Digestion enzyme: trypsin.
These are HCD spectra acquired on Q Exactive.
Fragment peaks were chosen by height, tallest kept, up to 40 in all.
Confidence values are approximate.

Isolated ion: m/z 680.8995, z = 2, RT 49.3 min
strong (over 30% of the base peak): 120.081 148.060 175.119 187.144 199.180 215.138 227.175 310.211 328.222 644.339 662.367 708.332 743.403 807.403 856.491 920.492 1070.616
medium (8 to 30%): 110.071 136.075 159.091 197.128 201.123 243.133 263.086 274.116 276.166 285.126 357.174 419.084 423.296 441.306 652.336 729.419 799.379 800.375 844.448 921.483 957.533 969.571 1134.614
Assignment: IITILVGM[Oxidation]VETR - very high, 99%
PTMs: oxidation on M8 | Monoisotopic mass: 1359.7796 Da | Precursor mass error: +3.6 ppm | Matched intensity: 48% | Bonds covered: 7 of 11 | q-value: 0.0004 | Measured neutral mass: 1359.784 Da | Order taken from the database: G7-E10
Fragment matches: 175.12 -> y1 | 276.17 -> y2 | 708.33 -> y6 | 807.40 -> y7 | 920.49 -> y8 | 1134.61 -> y10 | 227.18 -> b2 | 328.22 -> b3 | 441.31 -> b4 | 743.40 -> y7-CH4SO | 856.49 -> y8-CH4SO | 969.57 -> y9-CH4SO | 1070.62 -> y10-CH4SO | 310.21 -> b3-H2O | 423.30 -> b4-H2O | 199.18 -> a2